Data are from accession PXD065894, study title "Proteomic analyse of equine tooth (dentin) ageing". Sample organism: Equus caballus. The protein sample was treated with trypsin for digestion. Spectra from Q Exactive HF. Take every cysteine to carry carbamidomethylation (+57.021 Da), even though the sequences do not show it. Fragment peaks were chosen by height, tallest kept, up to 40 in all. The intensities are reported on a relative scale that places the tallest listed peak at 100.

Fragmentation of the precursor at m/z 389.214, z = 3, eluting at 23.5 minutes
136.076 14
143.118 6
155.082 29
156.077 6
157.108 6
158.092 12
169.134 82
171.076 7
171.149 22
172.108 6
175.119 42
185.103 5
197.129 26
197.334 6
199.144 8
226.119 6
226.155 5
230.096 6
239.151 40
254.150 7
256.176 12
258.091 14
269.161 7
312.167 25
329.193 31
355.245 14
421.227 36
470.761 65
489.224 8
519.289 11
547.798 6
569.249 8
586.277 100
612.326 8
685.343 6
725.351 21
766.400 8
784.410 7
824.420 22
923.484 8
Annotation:
175.119: y1
329.193: y3
489.224: y4
586.277: y5
421.227: y7^2
470.761: y8^2
519.289: y9^2
547.798: y10^2
226.119: b3
157.108: y1-H2O
158.092: y1-NH3
312.167: y3-NH3
569.249: y5-NH3
725.351: y6-NH3
824.420: y7-NH3
923.484: y8-NH3
155.082: int(GP)
169.134: int(PV-CO)
171.149: int(VV-CO)
197.129: int(PV)
199.144: int(VV)
230.096: int(PC-CO)
254.150: int(GPV)
256.176: int(VR)
258.091: int(PC)
355.245: int(VVR)
Candidate: AGPVVRPCPGR
P(correct): 0.99
Modifications: only the fixed ones | Molecular formula: C49H84N18O13S | Explained intensity: 83% | Cleavages seen: 8 of 10 | Source protein: Alpha-2-HS-glycoprotein (AHSG, A0A5F5Q0V8) | Protein positions: 347-357 | Organism: Equus caballus | Measured neutral mass: 1164.620 Da | Peptide ends: one end was not made by the enzyme